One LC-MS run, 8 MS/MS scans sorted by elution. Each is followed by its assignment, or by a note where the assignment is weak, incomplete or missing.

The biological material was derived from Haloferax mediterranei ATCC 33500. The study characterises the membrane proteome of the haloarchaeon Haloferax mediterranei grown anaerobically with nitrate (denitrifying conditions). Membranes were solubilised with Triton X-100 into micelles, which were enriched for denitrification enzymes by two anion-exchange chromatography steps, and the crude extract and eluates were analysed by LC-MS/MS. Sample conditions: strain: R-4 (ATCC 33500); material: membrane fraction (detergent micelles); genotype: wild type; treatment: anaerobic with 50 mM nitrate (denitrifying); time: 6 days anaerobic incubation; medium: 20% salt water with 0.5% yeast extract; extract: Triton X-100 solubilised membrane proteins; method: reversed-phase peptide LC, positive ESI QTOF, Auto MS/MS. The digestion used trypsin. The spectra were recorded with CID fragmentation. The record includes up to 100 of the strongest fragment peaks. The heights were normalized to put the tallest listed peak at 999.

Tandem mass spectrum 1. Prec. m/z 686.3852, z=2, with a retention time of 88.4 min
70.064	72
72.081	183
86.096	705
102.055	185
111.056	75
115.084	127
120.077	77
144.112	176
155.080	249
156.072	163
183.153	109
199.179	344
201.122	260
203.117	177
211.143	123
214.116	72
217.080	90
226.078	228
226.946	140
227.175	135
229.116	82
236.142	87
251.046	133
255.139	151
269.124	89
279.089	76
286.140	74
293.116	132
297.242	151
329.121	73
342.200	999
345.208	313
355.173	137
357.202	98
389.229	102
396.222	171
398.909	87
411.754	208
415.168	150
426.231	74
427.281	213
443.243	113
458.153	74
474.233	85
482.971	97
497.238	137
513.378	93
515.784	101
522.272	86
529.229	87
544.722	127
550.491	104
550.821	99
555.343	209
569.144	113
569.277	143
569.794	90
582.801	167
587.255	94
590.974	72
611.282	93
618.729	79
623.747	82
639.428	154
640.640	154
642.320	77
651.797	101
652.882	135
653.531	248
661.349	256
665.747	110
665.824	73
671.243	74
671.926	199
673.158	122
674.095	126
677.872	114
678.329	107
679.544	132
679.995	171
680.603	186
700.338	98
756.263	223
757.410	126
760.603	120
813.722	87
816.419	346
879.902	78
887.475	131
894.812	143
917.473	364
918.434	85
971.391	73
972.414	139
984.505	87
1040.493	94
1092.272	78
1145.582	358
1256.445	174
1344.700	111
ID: LLDITLDGS(-h2o)IMAK (15%); LLDITLD(-h2o)GSIMAK (15%); something else (70%)
The doubt is over which residue is modified.
Precursor neutral mass: 1370.756 Da
Annotated peaks (best match):
m/z 342.200: b3
m/z 86.096: immonium L/I
m/z 917.473: y9
m/z 1145.582: y11
m/z 816.419: y8
m/z 199.179: a2
m/z 201.122: y2-NH3
m/z 227.175: b2
m/z 677.872: precursor-NH3^2
m/z 515.784: y10^2
m/z 286.140: internal-LDG

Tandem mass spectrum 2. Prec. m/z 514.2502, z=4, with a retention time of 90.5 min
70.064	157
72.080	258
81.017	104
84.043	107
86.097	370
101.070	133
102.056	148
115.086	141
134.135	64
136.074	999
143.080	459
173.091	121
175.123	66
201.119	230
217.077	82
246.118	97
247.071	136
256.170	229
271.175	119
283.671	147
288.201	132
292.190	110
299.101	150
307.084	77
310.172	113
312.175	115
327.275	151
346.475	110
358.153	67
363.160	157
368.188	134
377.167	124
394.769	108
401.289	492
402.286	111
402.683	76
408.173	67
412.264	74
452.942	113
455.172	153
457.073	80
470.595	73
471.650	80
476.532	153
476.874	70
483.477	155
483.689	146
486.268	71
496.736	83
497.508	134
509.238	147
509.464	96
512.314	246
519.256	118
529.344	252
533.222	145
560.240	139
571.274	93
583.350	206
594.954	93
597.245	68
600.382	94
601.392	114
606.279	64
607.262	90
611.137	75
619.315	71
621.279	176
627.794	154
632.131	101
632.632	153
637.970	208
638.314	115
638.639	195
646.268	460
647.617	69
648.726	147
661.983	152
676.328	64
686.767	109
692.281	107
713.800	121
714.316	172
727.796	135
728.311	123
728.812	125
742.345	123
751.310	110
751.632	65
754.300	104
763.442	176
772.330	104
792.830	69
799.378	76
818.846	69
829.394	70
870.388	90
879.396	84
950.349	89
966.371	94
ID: AAEDLADIEVPEYAQIIR plus a calcium ion in place of two protons (+37.947 Da), site not determined (90%)
Species: Haloferax mediterranei | Precursor neutral mass: 2052.972 Da
Annotated peaks:
m/z 136.074: immonium Y
m/z 401.289: y3
m/z 143.080: b2
m/z 86.097: immonium L/I
m/z 72.080: immonium V
m/z 529.344: y4
m/z 512.314: y4-NH3
m/z 583.350: y5-NH3
m/z 763.442: y6
m/z 70.064: immonium P
m/z 102.056: immonium E
m/z 115.086: a2
m/z 101.070: immonium Q
m/z 288.201: y2
m/z 742.345: y12^2
m/z 271.175: y2-NH3
m/z 84.043: immonium E-H2O
m/z 966.371: b9
m/z 600.382: y5
m/z 571.274: b6
m/z 799.378: b8
m/z 486.268: y8-H2O^2
m/z 676.328: y11-NH3^2

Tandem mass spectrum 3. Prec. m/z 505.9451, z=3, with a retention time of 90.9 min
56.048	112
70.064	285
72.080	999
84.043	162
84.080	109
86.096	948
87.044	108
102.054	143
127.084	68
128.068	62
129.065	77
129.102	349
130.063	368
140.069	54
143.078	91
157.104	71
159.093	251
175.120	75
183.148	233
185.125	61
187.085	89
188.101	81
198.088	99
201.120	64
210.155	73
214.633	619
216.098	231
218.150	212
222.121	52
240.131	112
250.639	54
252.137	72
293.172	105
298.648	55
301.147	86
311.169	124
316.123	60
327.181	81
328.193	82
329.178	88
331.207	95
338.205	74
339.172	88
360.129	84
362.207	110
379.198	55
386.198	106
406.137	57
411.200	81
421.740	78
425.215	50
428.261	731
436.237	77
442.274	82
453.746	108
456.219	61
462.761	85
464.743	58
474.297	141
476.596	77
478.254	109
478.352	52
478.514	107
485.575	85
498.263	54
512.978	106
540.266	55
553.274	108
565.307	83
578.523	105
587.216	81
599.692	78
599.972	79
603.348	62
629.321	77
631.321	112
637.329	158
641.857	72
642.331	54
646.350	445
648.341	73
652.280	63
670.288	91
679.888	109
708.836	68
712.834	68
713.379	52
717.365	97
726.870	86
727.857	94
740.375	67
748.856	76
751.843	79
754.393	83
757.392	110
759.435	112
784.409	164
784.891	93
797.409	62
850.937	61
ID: NTLIEWLEK(carb)QKA (80%); NTLIEWLEKQK(carb)A (5%); something else (15%)
The doubt is over which residue is modified.
Precursor neutral mass: 1514.813 Da
Annotated peaks (best match):
m/z 86.096: immonium L/I
m/z 428.261: internal-K(carb)QK
m/z 646.350: y5
m/z 159.093: immonium W
m/z 216.098: b2
m/z 218.150: y2
m/z 84.043: immonium E-H2O
m/z 102.054: immonium E
m/z 311.169: b3-H2O
m/z 759.435: y6
m/z 757.392: b6
m/z 84.080: immonium K-NH3
m/z 198.088: b2-H2O
m/z 329.178: b3
m/z 442.274: b4
m/z 188.101: a2
m/z 629.321: y5-NH3
m/z 641.857: y10-H2O^2
m/z 740.375: b6-NH3
m/z 201.120: y2-NH3
m/z 464.743: y7-NH3^2

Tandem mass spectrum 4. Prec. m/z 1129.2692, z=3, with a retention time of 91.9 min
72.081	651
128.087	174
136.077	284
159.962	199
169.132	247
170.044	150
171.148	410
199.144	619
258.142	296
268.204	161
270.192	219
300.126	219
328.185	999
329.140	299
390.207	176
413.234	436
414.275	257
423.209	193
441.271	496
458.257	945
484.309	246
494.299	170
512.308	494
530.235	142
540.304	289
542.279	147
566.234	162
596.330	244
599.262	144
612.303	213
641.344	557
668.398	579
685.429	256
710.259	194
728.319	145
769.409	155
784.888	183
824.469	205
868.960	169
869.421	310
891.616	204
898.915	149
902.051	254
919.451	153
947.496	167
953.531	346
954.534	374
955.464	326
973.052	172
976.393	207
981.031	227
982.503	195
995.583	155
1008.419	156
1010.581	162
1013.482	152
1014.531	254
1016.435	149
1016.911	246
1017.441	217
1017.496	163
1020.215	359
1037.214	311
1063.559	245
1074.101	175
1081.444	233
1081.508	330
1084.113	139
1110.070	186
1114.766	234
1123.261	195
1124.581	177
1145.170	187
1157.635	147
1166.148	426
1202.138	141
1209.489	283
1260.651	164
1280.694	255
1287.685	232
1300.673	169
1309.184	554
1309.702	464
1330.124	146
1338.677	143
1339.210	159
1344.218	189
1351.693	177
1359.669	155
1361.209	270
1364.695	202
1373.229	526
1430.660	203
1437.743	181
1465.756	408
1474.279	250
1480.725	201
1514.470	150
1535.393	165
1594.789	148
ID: VVELAEQGNDPSQIGLALRDEGVK(carb)GVPIPDVK (30%); something else (70%)
Precursor neutral mass: 3384.786 Da
Annotated peaks:
m/z 328.185: b3
m/z 458.257: y4
m/z 72.081: immonium V
m/z 199.144: b2
m/z 668.398: y6
m/z 641.344: b6
m/z 1309.184: y25^2
m/z 1373.229: y26^2
m/z 441.271: b4
m/z 512.308: b5
m/z 1166.148: y22^2
m/z 171.148: a2
m/z 953.531: y18^2
m/z 1280.694: y24^2
m/z 484.309: a5
m/z 824.469: y15-NH3^2
m/z 1364.695: y26-NH3^2
m/z 1480.725: b14
m/z 1123.261: precursor-H2O^3
m/z 1437.743: y27^2
m/z 1074.101: y20^2
m/z 494.299: b5-H2O
m/z 1300.673: y25-NH3^2
m/z 995.583: y9
m/z 769.409: b7
m/z 1157.635: y22-NH3^2

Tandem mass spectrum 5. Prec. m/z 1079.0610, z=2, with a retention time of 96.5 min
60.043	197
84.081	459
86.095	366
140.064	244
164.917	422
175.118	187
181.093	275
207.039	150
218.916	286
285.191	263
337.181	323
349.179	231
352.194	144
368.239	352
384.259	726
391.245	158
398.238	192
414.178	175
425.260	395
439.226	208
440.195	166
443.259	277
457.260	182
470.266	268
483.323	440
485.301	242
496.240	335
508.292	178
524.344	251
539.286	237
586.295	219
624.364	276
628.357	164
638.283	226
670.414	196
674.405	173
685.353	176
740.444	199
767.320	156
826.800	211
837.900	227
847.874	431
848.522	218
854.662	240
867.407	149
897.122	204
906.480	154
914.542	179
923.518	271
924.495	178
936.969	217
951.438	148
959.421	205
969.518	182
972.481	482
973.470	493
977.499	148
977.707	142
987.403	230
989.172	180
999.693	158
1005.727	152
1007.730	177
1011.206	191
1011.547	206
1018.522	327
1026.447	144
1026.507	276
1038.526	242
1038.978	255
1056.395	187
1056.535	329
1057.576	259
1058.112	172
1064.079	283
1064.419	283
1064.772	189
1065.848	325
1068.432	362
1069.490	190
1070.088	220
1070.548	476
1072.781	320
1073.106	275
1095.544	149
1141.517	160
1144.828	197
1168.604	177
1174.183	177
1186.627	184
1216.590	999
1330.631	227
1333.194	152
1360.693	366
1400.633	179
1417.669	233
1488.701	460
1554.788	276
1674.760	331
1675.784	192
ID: IK(carb)VVWASNPFPTTSFTYR (85%); something else (15%)
Cleavages seen: 11 of 17 | Precursor neutral mass: 2156.107 Da
Annotated peaks:
m/z 1216.590: y10
m/z 384.259: b3
m/z 972.481: y8
m/z 1070.548: precursor-NH3^2
m/z 1488.701: y13
m/z 483.323: b4
m/z 86.095: immonium L/I
m/z 1674.760: y14
m/z 1554.788: b14-NH3
m/z 923.518: b8-H2O
m/z 285.191: b2
m/z 1417.669: y12
m/z 837.900: y14^2
m/z 1330.631: y11
m/z 586.295: y4
m/z 936.969: y16^2
m/z 439.226: y3
m/z 740.444: b6
m/z 175.118: y1
m/z 1400.633: y12-NH3
m/z 924.495: b8-NH3
m/z 1168.604: b10-NH3

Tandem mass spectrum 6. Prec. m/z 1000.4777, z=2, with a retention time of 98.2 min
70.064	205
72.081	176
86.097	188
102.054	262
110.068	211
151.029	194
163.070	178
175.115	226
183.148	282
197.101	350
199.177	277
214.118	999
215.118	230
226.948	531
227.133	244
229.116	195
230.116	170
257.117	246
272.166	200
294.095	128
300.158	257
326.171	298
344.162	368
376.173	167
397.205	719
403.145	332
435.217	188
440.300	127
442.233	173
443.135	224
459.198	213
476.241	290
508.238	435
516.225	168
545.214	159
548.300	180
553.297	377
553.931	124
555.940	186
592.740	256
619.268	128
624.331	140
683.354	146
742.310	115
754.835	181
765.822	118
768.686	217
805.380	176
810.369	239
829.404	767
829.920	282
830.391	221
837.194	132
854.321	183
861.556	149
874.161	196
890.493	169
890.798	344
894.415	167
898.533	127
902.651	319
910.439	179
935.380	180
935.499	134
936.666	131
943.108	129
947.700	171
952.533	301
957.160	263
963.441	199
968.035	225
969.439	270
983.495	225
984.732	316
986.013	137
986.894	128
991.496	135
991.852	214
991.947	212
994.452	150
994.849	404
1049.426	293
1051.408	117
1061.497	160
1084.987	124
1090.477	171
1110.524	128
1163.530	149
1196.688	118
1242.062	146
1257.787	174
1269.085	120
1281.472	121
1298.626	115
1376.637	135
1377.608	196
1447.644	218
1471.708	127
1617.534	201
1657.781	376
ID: (carb)-AVEPLADVLEDDDVDSVR (40%); something else (60%)
Precursor neutral mass: 1998.941 Da
Annotated peaks:
m/z 214.118: b2
m/z 829.404: y15^2
m/z 397.205: internal-PLAD
m/z 553.297: b5
m/z 1657.781: y15
m/z 326.171: internal-VEP
m/z 1049.426: y9
m/z 476.241: y4
m/z 102.054: immonium E
m/z 1447.644: y13
m/z 991.947: precursor-NH3^2
m/z 70.064: immonium P
m/z 86.097: immonium L/I
m/z 72.081: immonium V
m/z 805.380: y7
m/z 516.225: y9-H2O^2
m/z 624.331: b6
m/z 1376.637: y12

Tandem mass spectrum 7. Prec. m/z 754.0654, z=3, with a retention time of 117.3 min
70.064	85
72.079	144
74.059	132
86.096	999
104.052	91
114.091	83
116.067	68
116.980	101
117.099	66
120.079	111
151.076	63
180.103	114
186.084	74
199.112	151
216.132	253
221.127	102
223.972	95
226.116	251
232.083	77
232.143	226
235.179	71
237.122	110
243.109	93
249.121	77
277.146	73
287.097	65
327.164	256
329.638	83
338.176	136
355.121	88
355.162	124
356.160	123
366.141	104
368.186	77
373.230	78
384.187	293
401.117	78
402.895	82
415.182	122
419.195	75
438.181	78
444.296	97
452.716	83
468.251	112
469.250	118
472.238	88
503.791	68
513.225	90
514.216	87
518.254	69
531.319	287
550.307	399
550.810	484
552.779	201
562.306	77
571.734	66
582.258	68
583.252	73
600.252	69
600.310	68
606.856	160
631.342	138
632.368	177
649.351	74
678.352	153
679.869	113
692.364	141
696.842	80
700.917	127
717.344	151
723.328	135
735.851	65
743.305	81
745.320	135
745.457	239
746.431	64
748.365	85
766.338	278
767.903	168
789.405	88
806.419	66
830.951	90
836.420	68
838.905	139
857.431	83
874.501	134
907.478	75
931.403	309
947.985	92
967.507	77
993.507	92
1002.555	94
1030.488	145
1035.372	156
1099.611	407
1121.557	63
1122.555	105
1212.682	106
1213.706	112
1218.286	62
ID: (fo)-IGQGESTTFVLPQELTSLVGR (85%); something else (15%)
Cleavages seen: 13 of 20 | Species: Haloferax mediterranei | Precursor neutral mass: 2259.174 Da
Annotated peaks:
m/z 86.096: immonium L/I
m/z 550.810: y10^2 isotope
m/z 1099.611: y10
m/z 550.307: y10^2
m/z 931.403: b9-H2O
m/z 384.187: b4
m/z 531.319: y5
m/z 327.164: b3
m/z 745.457: y7
m/z 232.143: y2
m/z 632.368: y6
m/z 606.856: y11^2
m/z 1030.488: b10-H2O
m/z 72.079: immonium V
m/z 874.501: y8
m/z 74.059: immonium T
m/z 355.162: internal-PQE
m/z 120.079: immonium F
m/z 1212.682: y11
m/z 444.296: y4
m/z 1002.555: y9
m/z 243.109: internal-GQG
m/z 513.225: b5
m/z 830.951: y15^2
m/z 472.238: internal-QELT
m/z 70.064: immonium P
m/z 114.091: a1
m/z 373.230: y7^2
m/z 967.507: y18^2
m/z 600.252: b6
m/z 582.258: b6-H2O

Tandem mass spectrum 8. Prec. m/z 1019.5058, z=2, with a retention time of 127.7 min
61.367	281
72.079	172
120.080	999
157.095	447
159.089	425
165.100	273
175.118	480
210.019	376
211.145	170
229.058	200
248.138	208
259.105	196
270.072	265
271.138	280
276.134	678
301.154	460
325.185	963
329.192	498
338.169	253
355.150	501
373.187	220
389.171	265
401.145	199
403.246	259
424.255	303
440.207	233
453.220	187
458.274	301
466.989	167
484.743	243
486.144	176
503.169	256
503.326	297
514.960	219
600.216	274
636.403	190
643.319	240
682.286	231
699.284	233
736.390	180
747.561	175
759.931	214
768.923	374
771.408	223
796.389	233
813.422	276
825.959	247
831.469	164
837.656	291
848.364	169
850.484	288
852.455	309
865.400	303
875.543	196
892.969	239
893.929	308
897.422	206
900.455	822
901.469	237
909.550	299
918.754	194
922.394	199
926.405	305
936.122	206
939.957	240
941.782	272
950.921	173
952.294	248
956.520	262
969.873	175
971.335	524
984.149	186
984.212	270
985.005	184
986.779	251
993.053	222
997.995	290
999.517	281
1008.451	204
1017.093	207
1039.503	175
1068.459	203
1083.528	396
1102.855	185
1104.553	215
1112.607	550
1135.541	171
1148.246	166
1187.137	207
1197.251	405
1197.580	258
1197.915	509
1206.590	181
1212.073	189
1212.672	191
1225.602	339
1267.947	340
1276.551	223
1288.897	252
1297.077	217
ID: (carb)-SEENPVQVLVSAVENAGPR (85%); something else (15%)
Cleavages seen: 10 of 18 | Species: Haloferax mediterranei | Precursor neutral mass: 2036.997 Da
Annotated peaks:
m/z 900.455: y9
m/z 1112.607: y11
m/z 329.192: y3
m/z 175.118: y1
m/z 1225.602: b11
m/z 926.405: b8
m/z 999.517: y10
m/z 813.422: y8
m/z 600.216: b5
m/z 503.169: b4
m/z 643.319: y6
m/z 796.389: y8-NH3
m/z 699.284: b6
m/z 759.931: y15-NH3^2
m/z 486.144: b4-NH3
m/z 1039.503: b9
m/z 72.079: immonium V